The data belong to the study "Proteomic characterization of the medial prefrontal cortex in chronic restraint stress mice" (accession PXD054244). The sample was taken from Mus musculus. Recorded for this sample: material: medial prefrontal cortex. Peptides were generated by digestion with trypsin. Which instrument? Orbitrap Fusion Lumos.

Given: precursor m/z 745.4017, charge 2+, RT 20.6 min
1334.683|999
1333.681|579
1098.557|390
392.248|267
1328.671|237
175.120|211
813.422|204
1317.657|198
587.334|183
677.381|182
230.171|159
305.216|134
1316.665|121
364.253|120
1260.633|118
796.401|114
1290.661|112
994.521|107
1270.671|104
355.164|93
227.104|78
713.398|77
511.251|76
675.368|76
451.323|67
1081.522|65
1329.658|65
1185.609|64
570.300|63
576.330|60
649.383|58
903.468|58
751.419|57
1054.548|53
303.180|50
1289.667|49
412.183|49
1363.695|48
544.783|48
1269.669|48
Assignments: 175.120 is y1, 303.180 is y2, 587.334 is y5, 813.422 is y7, 1098.557 is y10, 392.248 is b1, 576.330 is b3, 677.381 is b4, 903.468 is b6, 570.300 is y5-NH3, 796.401 is y7-NH3, 1081.522 is y10-NH3, 364.253 is a1, 649.383 is a4, 355.164 is int PEQ, 412.183 is int PEQG, 511.251 is int PEQGV, 305.216 is cleaved tag
Possible sequences:
#1 [TMTpro]-SPSTPEQGVQR | 99%
Modified residues: a TMTpro tag on the N-terminus
Molecular formula: C56[13C]7H105N17[15N]2O22
Calculated mass: 1488.7857 Da
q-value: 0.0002
Source protein: Protein Aster-B (Gramd1b, Q80TI0)
Species: Mus musculus
Measured neutral mass: 1488.789 Da
Stretches of unproven order: P2-S3, P5-E6, Q7-V9